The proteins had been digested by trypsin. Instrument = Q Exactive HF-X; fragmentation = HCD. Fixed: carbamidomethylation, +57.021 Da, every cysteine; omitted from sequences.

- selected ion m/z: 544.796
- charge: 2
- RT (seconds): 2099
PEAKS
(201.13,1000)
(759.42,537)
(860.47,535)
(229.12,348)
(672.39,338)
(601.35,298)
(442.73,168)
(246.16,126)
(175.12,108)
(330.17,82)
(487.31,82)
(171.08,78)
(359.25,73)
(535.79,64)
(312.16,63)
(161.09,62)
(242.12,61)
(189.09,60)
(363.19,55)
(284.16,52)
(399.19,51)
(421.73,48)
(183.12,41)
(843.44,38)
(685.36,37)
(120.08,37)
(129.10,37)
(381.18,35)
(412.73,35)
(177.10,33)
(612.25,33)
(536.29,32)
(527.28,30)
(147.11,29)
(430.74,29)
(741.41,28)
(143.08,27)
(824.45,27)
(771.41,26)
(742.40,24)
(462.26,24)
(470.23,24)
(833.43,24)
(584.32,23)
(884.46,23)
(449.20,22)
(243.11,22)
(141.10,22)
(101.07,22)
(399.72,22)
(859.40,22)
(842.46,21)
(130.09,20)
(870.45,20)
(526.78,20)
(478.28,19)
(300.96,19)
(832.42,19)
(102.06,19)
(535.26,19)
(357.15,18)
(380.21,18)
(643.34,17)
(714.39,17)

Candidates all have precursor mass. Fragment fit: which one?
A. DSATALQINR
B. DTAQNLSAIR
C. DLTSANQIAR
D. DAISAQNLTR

DLTSANQIAR, labeled C. b and y ions matched: 1 for A, 2 for B, 12 for C and 1 for D.

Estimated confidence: 0.99
Explained peaks:
mz,ion
101.07,imm. Q
161.09,internal TS-CO
171.08,internal TS-H2O
175.12,y1
189.09,internal TS
201.13,a2
229.12,b2
243.11,internal NQ
246.16,y2
312.16,b3-H2O
330.17,b3
359.25,y3
380.21,y7++
399.19,b4-H2O
421.73,y8-H2O++
430.74,y8++
470.23,b5-H2O
478.28,y9-H2O++
487.31,y4
535.79,precursor-H2O++
536.29,precursor-NH3++
584.32,y5-NH3
601.35,y5
672.39,y6
741.41,y7-H2O
742.40,y7-NH3
759.42,y7
842.46,y8-H2O
843.44,y8-NH3
860.47,y8
Likely co-fragmented peptide: NKEIEALNQQVSEK, 3+, precursor 543.96. Ions: y1 147.11, y3 363.19, y4 462.26, b6 685.36, y7 832.42